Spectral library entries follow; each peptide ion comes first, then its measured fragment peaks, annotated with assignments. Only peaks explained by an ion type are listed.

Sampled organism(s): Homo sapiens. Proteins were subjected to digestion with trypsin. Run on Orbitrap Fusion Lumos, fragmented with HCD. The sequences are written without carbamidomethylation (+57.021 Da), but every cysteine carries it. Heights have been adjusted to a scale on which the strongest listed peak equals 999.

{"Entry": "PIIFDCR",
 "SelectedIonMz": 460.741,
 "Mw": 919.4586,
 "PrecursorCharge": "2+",
 "x": [120.082,133.044,157.109,158.093,175.121,183.151,199.182,211.146,227.177,233.166,261.162,276.066,318.125,324.231,335.152,376.190,433.153,450.181,580.223,597.250,693.313,710.335,823.421],
 "abundance": [72,16,12,27,105,863,44,344,25,23,13,34,97,28,982,20,59,70,46,332,42,999,376],
 "label": ["imm(F)","imm(C(cam))","y1-H2O+","y1-NH3+","y1+","a2+","int II-CO","b2+","int II","int IF-CO","int IF","int DC","y2-NH3+","b3+","y2+","int IFD","y3-NH3+","y3+","y4-NH3+","y4+","y5-NH3+","y5+","y6+"]}
Confidence: 0.90

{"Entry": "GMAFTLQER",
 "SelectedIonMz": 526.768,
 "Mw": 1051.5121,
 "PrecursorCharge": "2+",
 "x": [120.082,161.076,175.091,175.120,187.146,189.071,191.120,197.130,203.086,215.141,219.115,221.130,231.115,242.153,249.125,260.109,287.138,302.153,304.164,314.676,320.164,388.215,423.730,432.223,508.223,545.309,629.333,646.357,775.419,776.401,793.428,846.448,847.439,864.466],
 "abundance": [157,410,19,138,16,557,137,27,13,77,63,29,19,10,35,240,15,33,55,29,36,47,93,212,12,401,33,999,69,28,859,87,12,899],
 "label": ["imm(F)","a2+","int MA-CO","y1+","int TL-CO","b2+","int AF-CO","int TL-H2O","int MA","int TL","int AF","int FT-CO","int FT-H2O","int LQ","int FT","b3+","y2-NH3+","int AFT-H2O","y2+","y5-H2O++","int AFT","y6-H2O++","y7-H2O++","y3+","b5+","y4+","y5-NH3+","y5+","y6-H2O+","y6-NH3+","y6+","y7-H2O+","y7-NH3+","y7+"]}
Confidence: 0.99

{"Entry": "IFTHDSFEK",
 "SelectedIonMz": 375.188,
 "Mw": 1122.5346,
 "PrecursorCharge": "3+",
 "x": [102.055,110.072,120.082,129.103,130.087,147.114,233.167,258.147,261.160,276.157,340.128,381.678,432.202,441.178,510.262,625.286,762.346],
 "abundance": [101,440,999,524,500,529,237,246,55,114,89,278,143,87,182,382,169],
 "label": ["imm(E)","imm(H)","imm(F)","y1-H2O+","y1-NH3+","y1+","a2+","y2-H2O+","b2+","y2+","int HDS","y6++","y7++","int THDS","y4+","y5+","y6+"]}
Confidence: 0.99

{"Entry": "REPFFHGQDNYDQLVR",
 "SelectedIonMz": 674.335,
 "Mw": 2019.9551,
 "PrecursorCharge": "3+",
 "x": [110.072,120.081,136.077,158.092,175.120,195.090,387.275,407.709,436.216,500.252,515.334,530.278,557.762,614.789,630.361,649.351,660.322,668.656,677.347,696.314,753.822,793.422,814.411,817.853,868.414,907.467,915.405,1022.496,1150.553,1190.534,1207.585],
 "abundance": [484,260,297,82,338,104,91,115,174,116,361,296,125,196,239,517,96,251,999,110,120,164,184,100,111,286,257,250,106,132,453],
 "label": ["imm(H)","imm(F)","imm(Y)","y1-NH3+","y1+","int HG","y3+","b6++","b7++","b8++","y4+","b4+","b9++","b10++","y5+","a5+","b5-NH3+","prec-NH3+++","b5+","b11++","b12++","y6+","b6+","b13++","y14++","y7+","b15-NH3++","y8+","y9+","y10-NH3+","y10+"]}
Confidence: 0.99

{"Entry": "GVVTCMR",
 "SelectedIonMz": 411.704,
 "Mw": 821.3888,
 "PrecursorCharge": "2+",
 "x": [129.103,133.043,157.098,158.094,173.130,175.120,201.125,289.135,466.191,567.243,666.310],
 "abundance": [999,69,207,73,102,238,71,100,289,738,702],
 "label": ["a2+","imm(C(cam))","b2+","y1-NH3+","int VT-CO","y1+","int VT","y2-NH3+","y3+","y4+","y5+"]}
Confidence: 0.95

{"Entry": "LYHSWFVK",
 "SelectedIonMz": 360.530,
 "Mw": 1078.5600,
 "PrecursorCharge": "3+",
 "x": [110.072,120.082,129.103,130.087,136.077,147.114,159.093,228.172,229.157,246.183,249.159,370.154,388.164,393.210,393.255,396.207,402.217,403.182,411.183,414.217,421.191,483.235,520.264,558.250,579.335,666.368,803.433],
 "abundance": [128,999,431,459,410,718,108,35,27,273,32,123,174,62,162,34,226,40,117,54,241,35,41,167,73,284,42],
 "label": ["imm(H)","imm(F)","y1-H2O+","y1-NH3+","imm(Y)","y1+","imm(W)","y2-H2O+","y2-NH3+","y2+","a2+","int YHS-H2O","int YHS","y6-H2O++","y3+","b3-H2O+","y6++","int SWF-H2O","int HSW","b3+","int SWF","b4-H2O+","int SWFV","int HSWF","y4+","y5+","y6+"]}
Confidence: 0.99